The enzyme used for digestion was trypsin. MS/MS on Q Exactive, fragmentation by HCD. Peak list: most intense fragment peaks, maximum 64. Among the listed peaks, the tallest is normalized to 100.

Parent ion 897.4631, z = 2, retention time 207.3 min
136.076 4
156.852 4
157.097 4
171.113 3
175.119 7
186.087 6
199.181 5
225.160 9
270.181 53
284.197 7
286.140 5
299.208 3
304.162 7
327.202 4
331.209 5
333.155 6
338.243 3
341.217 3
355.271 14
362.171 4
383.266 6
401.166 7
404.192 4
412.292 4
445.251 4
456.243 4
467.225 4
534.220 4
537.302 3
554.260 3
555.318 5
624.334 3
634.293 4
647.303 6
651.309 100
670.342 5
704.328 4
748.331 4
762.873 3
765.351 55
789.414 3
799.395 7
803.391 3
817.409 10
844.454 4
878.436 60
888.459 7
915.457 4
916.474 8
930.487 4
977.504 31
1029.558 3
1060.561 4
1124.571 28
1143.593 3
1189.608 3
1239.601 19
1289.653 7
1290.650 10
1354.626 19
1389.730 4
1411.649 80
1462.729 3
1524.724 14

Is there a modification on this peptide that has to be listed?
No modifications to list.

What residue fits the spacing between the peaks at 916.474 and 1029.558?
The two peaks differ by 113.084; this matches leucine or isoleucine (L/I), residue mass 113.084.

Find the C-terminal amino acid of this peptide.
The residue is glutamate (E).

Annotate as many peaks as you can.
304.162,y2 +RE
467.225,y3 +Y
554.260,y4 +S
651.309,y5 +P
765.351,y6 +N
878.436,y7 +L
977.504,y8 +V
1124.571,y9 +F
1239.601,y10 +D
1354.626,y11 +D
1411.649,y12 +G
1524.724,y13 +L
762.873,y13²⁺
157.097,b2 +VG
270.181,b3 +L
383.266,b4 +L
555.318,b6 +GD
670.342,b7 +D
817.409,b8 +F
916.474,b9 +V
1029.558,b10 +L
748.331,y6-NH3
537.302,b6-H2O
799.395,b8-H2O
355.271,a4
789.414,a8
888.459,precursor-H2O²⁺
171.113,internal GL
284.197,internal GLL
286.140,internal LGD
327.202,internal VLN
341.217,internal GLLG
362.171,internal DFV
401.166,internal LGDD
136.076,Imm-Y

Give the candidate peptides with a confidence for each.
VGLLGDDFVLNPSYRE
Match confidence: high
Also possible: nothing close

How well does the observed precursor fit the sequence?
The calculated m/z equals 897.4571; accordingly, the error equals +6.7 ppm.